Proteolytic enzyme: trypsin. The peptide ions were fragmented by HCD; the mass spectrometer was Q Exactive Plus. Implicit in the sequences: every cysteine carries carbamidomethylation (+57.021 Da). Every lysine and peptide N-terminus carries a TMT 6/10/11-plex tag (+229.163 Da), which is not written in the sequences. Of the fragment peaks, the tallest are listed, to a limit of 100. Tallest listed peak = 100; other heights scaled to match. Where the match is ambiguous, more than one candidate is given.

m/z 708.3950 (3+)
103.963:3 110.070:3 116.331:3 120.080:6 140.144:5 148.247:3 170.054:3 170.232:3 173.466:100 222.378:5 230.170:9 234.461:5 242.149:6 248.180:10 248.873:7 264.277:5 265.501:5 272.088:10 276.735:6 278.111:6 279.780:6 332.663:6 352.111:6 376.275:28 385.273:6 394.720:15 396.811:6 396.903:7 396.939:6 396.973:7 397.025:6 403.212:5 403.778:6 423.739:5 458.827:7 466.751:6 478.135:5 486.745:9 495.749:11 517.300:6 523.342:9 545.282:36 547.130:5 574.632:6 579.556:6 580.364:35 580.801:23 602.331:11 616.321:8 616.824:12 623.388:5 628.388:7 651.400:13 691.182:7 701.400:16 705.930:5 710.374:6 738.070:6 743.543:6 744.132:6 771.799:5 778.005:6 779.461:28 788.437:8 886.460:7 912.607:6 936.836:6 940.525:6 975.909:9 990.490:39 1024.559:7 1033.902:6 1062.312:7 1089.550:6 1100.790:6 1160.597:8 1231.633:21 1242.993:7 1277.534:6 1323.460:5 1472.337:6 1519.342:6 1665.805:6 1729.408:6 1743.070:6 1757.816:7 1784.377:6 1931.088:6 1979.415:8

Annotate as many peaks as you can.
376.275,y1+
523.342,y2+
580.364,y3+
651.400,y4+
779.461,y6+
602.331,b4+
701.400,b5+
788.437,b6+
990.490,b8+
1089.550,b9+
1160.597,b10+
1231.633,b11+
242.149,int(VAA)
120.080,F immonium
230.170,whole tag

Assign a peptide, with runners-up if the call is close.
TAAEVSSDVAAIAGAGFK
Reliability: 0.99
Competing matches: none

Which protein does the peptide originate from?
Probable beta-glucosidase btgE (CTHT_0059730, G0SEU4, Chaetomium thermophilum), residues 306 to 323.

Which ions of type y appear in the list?
y1, y2, y3, y4 and y6.

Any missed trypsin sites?
Zero missed sites.

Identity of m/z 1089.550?
The peak at m/z 1089.550 belongs to b9+, i.e. the first 9 residues (TAAEVSSDV), charge 1+.